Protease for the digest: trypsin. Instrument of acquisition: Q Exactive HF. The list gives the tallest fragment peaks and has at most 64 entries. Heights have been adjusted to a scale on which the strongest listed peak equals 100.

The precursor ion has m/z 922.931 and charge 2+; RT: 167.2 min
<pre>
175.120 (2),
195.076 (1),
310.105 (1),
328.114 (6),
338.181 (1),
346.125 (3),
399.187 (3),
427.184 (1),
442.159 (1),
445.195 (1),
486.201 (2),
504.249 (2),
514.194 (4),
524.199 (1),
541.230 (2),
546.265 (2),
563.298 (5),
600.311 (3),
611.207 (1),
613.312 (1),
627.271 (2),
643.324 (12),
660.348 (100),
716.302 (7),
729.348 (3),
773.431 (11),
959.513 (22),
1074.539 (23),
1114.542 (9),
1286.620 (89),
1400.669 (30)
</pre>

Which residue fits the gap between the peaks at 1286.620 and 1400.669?
It works out to 114.049, which fits asparagine (N) (residue mass 114.043).

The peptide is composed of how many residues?
15 residues in total.

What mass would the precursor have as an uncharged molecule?
The expression (m/z − 1.00728) × 2 evaluates to 1843.847 Da.

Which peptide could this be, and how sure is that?
ETDVNPDDWIPPQYR
Chance of being right: 99%

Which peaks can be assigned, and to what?
  175.120 y1+
  338.181 y2+
  563.298 y4+
  660.348 y5+
  773.431 y6+
  959.513 y7+
  1074.539 y8+
  1286.620 y10+
  1400.669 y11+
  346.125 b3+
  445.195 b4+
  546.265 y4-NH3+
  643.324 y5-NH3+
  328.114 b3-H2O+
  427.184 b4-H2O+
  541.230 b5-H2O+
  442.159 internal-NPDD
  514.194 internal-PDDW